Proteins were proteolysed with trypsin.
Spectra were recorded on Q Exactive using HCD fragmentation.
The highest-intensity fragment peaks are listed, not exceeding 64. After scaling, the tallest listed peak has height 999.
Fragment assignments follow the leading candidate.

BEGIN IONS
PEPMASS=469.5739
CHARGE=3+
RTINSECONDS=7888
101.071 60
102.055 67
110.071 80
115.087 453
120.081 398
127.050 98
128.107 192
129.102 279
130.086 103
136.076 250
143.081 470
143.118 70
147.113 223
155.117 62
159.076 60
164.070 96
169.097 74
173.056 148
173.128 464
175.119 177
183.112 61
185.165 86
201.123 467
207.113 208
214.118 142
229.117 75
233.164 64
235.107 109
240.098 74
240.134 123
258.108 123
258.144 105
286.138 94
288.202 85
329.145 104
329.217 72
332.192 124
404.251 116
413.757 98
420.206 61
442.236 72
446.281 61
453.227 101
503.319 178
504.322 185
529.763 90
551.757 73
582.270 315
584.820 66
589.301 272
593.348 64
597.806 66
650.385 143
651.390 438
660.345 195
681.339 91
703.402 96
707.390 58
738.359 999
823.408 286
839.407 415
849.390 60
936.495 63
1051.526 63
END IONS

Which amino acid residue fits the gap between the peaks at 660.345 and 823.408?
The gap equals 163.063 and corresponds to tyrosine (Y), which has a residue mass of 163.063.

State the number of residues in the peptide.
14 residues long.

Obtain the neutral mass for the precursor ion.
It is 1405.700 Da, since (m/z − 1.00728) × 3 gives that value.

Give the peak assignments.
143.081 b2, 115.087 a2, 120.081 imm. F, 823.408 y7, 129.102 y1-H2O, 136.076 imm. Y, 147.113 y1, 660.345 y6, 214.118 b3, 258.108 AAD internal, 329.145 AAAD internal, 130.086 y1-NH3, 110.071 imm. H, 442.236 y4, 1051.526 y9, 936.495 y8

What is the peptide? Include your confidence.
AAAAADIYAFTGHK
Est. probability: 99%
Next best: n/a

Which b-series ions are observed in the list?
b2 and b3.

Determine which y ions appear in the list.
y1, y4, y6, y7, y8 and y9.

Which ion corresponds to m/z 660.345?
m/z: 660.345 | Ion: y6 | Description: the last 6 residues (AFTGHK), charge 1+

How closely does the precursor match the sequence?
Error +0.6 ppm vs. calculated m/z 469.5736.